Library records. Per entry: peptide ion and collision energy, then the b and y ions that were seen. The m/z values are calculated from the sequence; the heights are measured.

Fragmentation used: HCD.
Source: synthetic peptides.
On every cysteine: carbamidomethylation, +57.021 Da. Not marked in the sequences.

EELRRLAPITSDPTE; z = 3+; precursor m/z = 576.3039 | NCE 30
148.060 26 y1
249.108 5 y2
259.092 2 b2
346.161 7 y3
539.822 4 b9++
590.346 3 b10++
633.862 4 b11++
691.375 100 b12++
739.902 8 b13++
790.426 17 b14++

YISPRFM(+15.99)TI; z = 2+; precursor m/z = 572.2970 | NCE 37
132.102 9 y1
233.150 9 y2
277.155 30 b2
364.187 4 b3
617.341 4 b5
683.354 4 y5
764.409 2 b6
780.407 33 y6
867.439 100 y7
911.444 2 b7
980.523 9 y8

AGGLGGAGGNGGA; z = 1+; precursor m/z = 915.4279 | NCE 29
186.087 9 b3
204.098 9 y3
318.141 15 y4
375.162 17 y5
413.214 33 b6
432.184 90 y6
484.251 43 b7
503.221 58 y7
541.273 25 b8
560.242 57 y8
598.294 30 b9
617.264 100 y9
712.337 51 b10
730.348 13 y10
769.359 30 b11
787.369 31 y11
844.391 16 y12

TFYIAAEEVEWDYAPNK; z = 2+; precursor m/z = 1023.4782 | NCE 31
147.113 8 y1
249.123 84 b2
261.156 10 y2
358.208 100 y3
412.187 70 b3
429.246 35 y4
525.271 15 b4
592.309 18 y5
707.336 19 y6
893.415 30 y7
925.430 9 b8
1022.458 31 y8
1121.526 20 y9
1250.569 19 y10
1379.611 34 y11
1450.649 36 y12
1521.686 43 y13
1634.770 12 y14

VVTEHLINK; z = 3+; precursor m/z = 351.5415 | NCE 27
147.113 18 y1
199.144 15 b2
261.156 27 y2
312.695 48 y5++
374.240 21 y3
377.216 13 y6++
427.740 100 y7++
477.274 52 y8++
487.324 26 y4
624.383 46 y5
753.425 19 y6
854.473 18 y7

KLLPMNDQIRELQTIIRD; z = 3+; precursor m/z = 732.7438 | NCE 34
242.186 8 b2
290.146 2 y2
355.270 18 b3
403.230 1 y3
572.328 1 y9++
617.362 2 y5
628.870 1 y10++
692.899 17 y11++
745.420 2 y6
750.412 3 y12++
807.434 6 y13++
858.504 2 y7
872.954 9 y14++
921.481 100 y15++
978.023 31 y16++
987.547 1 y8
1034.565 14 y17++

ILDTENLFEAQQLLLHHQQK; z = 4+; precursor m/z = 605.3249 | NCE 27
147.113 1 y1
227.175 16 b2
275.171 1 y2
339.178 2 y5++
342.202 3 b3
395.720 2 y6++
403.230 3 y3
443.250 3 b4
448.590 2 y11+++
452.262 4 y7++
508.804 5 y8++
540.289 7 y4
540.627 12 y13+++
572.293 5 b5
572.833 10 y9++
578.321 1 y14+++
636.862 13 y10++
659.350 2 y16+++
672.381 60 y11++
677.348 8 y5
686.336 33 b6
693.032 2 y17+++
731.375 1 y18+++
736.902 100 y12++
758.062 1 b19+++
769.069 1 y19+++
790.432 5 y6
799.420 24 b7
810.436 83 y13++
866.978 8 y14++
903.516 3 y7
924.000 11 y15++
946.488 2 b8
988.521 5 y16++
1016.600 2 y8
1039.045 2 y17++
1075.531 2 b9
1096.558 1 y18++

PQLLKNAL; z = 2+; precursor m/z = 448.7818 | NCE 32
132.102 18 y1
203.139 15 y2
226.119 100 b2
317.182 7 y3
339.203 61 b3
347.716 8 b6++
383.235 16 b7++
400.255 1 y7++
445.277 37 y4
452.287 26 b4
558.361 21 y5
671.445 23 y6
694.425 5 b6
765.462 11 b7
799.504 11 y7

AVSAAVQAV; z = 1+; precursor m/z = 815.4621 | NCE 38
118.086 23 y1
171.113 67 b2
189.123 6 y2
258.145 47 b3
317.182 7 y3
329.182 100 b4
400.219 99 b5
499.287 10 b6

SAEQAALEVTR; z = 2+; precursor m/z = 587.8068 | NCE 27
159.076 58 b2
175.119 8 y1
276.167 22 y2
288.119 34 b3
309.184 2 y5++
375.235 30 y3
380.222 2 y7++
416.178 18 b4
444.251 10 y8++
487.215 23 b5
504.278 65 y4
508.772 9 y9++
544.291 1 y10++
558.252 10 b6
617.362 67 y5
671.336 4 b7
688.399 100 y6
759.436 93 y7
800.378 4 b8
887.495 40 y8
1000.495 1 b10
1016.537 14 y9

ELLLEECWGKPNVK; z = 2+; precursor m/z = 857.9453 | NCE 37
147.113 7 y1
243.134 100 b2
246.181 10 y2
356.218 28 b3
360.224 6 y3
457.277 72 y4
469.302 3 b4
494.755 2 y8++
585.372 7 y5
598.345 1 b5
642.393 16 y6
828.473 9 y7
988.503 7 y8
1117.546 6 y9
1246.589 9 y10
1359.673 5 y11
1472.757 1 y12

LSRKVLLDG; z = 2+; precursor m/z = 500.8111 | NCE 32
191.066 26 y2
201.123 8 b2
292.698 5 b5++
304.150 13 y3
349.240 28 b6++
357.224 6 b3
405.782 40 b7++
444.269 6 y8++
463.295 41 b8++
485.319 13 b4
584.388 42 b5
697.472 100 b6
810.556 25 b7
887.531 12 y8

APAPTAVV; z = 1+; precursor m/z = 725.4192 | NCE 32
169.097 38 b2
217.155 7 y2
240.134 23 b3
288.192 5 y3
337.187 9 b4
389.239 4 y4
438.235 39 b5
486.292 100 y5
509.272 41 b6
557.329 8 y6
608.340 32 b7
654.382 8 y7